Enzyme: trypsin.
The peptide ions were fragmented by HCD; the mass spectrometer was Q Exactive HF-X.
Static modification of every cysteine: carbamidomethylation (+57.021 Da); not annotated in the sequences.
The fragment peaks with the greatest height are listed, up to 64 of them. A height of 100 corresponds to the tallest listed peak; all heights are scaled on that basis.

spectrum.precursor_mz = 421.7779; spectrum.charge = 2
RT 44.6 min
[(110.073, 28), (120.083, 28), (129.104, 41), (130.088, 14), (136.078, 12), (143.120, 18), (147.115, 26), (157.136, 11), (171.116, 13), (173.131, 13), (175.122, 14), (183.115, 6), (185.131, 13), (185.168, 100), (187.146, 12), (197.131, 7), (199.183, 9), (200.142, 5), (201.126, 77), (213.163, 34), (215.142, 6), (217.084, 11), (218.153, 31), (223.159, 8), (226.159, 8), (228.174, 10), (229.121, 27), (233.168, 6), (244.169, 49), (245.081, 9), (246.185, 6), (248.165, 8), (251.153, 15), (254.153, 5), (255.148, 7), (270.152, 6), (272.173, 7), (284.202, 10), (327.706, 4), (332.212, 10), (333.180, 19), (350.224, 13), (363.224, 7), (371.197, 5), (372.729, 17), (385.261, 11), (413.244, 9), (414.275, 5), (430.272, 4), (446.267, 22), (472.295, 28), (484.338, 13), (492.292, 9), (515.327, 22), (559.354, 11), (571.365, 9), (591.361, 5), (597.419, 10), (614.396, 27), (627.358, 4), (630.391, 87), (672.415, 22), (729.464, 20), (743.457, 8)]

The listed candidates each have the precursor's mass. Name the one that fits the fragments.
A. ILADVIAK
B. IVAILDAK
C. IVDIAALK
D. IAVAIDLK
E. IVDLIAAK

B

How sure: 0.99
Annotation: y1-H2O = 129.10; y1-NH3 = 130.09; internal VA-CO = 143.12; y1 = 147.12; internal AI-CO = 157.14; internal VA = 171.12; internal AI = 185.13; a2 = 185.17; y2-H2O = 200.14; y2-NH3 = 201.13; b2 = 213.16; y2 = 218.15; internal LD = 229.12; b3 = 284.20; y3 = 333.18; internal AILD = 413.24; y4 = 446.27; y5 = 559.35; y6 = 630.39; y7 = 729.46